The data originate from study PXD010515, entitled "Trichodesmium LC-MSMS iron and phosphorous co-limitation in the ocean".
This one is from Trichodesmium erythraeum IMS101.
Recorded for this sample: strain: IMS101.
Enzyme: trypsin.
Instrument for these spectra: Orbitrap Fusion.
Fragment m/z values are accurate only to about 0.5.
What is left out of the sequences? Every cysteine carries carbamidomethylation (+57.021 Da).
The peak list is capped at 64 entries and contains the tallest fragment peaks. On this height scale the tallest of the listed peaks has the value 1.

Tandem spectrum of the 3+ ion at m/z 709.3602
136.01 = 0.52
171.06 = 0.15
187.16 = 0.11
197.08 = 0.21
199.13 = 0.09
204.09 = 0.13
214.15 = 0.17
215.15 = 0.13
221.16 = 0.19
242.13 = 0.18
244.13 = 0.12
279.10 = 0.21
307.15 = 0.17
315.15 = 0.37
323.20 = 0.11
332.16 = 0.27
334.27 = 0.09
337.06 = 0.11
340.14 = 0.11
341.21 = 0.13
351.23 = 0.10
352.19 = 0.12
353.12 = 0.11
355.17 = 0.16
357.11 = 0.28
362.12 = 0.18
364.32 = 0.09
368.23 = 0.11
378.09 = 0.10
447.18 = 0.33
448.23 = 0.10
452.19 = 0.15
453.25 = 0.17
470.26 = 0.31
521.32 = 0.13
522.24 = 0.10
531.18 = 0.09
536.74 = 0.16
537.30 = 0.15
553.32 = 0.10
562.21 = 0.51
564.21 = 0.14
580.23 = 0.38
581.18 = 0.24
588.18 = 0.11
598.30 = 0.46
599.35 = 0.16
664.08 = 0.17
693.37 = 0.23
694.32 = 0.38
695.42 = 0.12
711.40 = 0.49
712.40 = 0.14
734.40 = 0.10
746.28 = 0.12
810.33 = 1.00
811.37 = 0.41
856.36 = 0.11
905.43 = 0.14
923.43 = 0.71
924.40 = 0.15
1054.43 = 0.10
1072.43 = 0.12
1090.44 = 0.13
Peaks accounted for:
* 810.33 = y7
* 923.43 = y8
* 136.01 = immonium Y
* 562.21 = y5
* 711.40 = b6
* 598.30 = b5
* 811.37 = y7 isotope
* 580.23 = b5-H2O
* 694.32 = b6-NH3
* 315.15 = y3-NH3
* 447.18 = y4
* 470.26 = b4
* 332.16 = y3
* 693.37 = b6-H2O
* 242.13 = b2
* 453.25 = b4-NH3
* 214.15 = a2
* 355.17 = b3
* 536.74 = b9-H2O^2+
* 599.35 = b5 isotope
* 924.40 = y8 isotope
* 452.19 = b4-H2O
* 905.43 = y8-H2O
* 712.40 = b6 isotope
* 1090.44 = b9
* 204.09 = y2
* 695.42 = b6-NH3 isotope
* 448.23 = y4 isotope
Peptide: QIIDQIYDTLLTFDDQGK [99%]
Mods: none
Elemental formula: C95H148N22O33
Calculated monoisotopic mass: 2125.0579 Da
Error: +0.4 ppm
Share of listed intensity explained: 64%
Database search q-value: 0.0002
Protein match: Extracellular solute-binding protein, family 5 (Tery_1920, Q113Z9)
Location: 77-94